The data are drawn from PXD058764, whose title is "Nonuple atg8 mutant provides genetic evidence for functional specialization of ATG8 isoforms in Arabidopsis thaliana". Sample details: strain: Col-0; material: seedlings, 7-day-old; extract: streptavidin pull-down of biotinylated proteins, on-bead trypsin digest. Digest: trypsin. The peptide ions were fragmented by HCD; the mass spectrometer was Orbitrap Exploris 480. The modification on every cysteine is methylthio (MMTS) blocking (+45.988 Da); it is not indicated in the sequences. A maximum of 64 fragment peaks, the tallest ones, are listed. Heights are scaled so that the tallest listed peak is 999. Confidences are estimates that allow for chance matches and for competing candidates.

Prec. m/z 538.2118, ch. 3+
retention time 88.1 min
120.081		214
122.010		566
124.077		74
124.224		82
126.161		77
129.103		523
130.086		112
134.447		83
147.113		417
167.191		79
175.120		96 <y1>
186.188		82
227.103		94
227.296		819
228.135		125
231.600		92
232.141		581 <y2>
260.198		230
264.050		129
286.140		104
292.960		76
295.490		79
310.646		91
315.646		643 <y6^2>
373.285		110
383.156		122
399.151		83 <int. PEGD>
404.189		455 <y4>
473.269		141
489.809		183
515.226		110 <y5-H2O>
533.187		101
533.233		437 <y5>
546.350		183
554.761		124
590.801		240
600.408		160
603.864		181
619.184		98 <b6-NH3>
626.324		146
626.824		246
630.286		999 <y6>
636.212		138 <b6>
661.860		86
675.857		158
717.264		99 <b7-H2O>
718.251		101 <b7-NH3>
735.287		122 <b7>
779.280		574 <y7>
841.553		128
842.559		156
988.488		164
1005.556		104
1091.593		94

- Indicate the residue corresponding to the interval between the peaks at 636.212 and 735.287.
  The distance between the peaks is 99.075, which fits the residue mass of valine (V), 99.068.

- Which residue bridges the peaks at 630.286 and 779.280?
  Difference 148.994, in line with cysteine (C) with methylthio (MMTS) blocking (residue mass 148.997).

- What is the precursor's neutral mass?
  The calculation (m/z − 1.00728) × 3 returns 1611.614 Da.

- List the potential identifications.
    GSCNIDVVCPEGDGR (0.99)

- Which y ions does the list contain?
  y1, y2, y4, y5, y6 and y7.

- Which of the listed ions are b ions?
  b6 and b7.